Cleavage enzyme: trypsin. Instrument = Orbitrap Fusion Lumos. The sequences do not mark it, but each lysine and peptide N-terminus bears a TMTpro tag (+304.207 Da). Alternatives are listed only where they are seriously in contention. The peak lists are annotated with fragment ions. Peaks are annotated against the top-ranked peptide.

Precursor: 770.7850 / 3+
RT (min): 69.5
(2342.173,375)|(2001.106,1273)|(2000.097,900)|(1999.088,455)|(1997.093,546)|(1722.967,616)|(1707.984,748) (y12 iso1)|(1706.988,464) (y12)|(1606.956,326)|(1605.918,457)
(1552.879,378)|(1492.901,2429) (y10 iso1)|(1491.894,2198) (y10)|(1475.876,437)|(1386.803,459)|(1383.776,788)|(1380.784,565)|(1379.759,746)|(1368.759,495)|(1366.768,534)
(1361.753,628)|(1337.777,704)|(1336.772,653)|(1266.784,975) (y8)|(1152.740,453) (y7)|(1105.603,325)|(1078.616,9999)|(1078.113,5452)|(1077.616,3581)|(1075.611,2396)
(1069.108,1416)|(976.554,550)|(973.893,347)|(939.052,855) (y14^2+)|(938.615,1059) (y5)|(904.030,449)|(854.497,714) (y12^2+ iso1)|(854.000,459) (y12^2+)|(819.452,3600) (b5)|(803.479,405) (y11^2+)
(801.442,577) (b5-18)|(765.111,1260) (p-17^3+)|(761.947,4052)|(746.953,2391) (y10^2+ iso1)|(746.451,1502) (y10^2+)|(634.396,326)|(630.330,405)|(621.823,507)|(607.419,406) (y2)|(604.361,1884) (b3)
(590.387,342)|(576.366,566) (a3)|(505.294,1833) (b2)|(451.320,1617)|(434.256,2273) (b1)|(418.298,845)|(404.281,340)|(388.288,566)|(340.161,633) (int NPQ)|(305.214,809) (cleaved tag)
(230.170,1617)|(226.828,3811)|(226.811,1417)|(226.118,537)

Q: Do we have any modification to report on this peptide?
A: Yep: deamidation on Q1.

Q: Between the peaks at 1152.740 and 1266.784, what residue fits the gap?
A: Observed 114.044, residue mass 114.043, matched to asparagine (N).

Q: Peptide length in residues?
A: Residues: 15.

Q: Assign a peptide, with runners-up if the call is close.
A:
* Q[Deamidated]AVTNPQNTLFAIKR (99%)